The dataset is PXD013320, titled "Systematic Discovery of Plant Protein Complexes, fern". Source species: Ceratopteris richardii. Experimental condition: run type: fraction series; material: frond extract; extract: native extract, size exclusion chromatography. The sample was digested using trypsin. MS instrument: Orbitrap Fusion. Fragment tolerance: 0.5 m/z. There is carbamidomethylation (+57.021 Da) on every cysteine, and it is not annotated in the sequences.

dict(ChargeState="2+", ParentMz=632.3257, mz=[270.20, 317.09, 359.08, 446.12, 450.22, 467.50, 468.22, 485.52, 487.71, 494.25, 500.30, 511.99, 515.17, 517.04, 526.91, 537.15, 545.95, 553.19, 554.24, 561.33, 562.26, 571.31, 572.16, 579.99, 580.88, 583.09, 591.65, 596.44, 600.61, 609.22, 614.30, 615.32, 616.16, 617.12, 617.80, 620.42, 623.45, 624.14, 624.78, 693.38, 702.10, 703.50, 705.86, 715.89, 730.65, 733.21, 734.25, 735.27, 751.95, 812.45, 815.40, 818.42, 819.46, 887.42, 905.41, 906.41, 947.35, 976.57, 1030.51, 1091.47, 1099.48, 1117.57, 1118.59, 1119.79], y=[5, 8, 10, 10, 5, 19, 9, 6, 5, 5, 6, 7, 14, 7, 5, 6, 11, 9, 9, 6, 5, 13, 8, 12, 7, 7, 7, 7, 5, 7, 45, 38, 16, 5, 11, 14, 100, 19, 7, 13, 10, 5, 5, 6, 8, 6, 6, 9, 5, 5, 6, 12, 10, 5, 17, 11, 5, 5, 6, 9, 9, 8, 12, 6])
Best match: ATDASDSSVIAVK
Reliability: 99%
PTMs: none | Chemical formula: C52H90N14O22 | Calculated monoisotopic mass: 1262.6354 Da | Precursor mass error: +1.1 ppm | Matched intensity: 32% | Cleavages seen: 8 of 12 | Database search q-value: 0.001 | Termini: one end was not made by the enzyme | Order taken from the database: A1-T2, V9-I10, A11-V12
Marked peaks: y3 317.09, b4 359.08, b5 446.12, precursor-H2O^2 623.45, y7 703.50, b8 735.27, y8 818.42, y9-H2O 887.42, y9 905.41, y9 isotope 906.41, b10 947.35, y10 976.57, y11 1091.47, b12-H2O 1099.48, b12 1117.57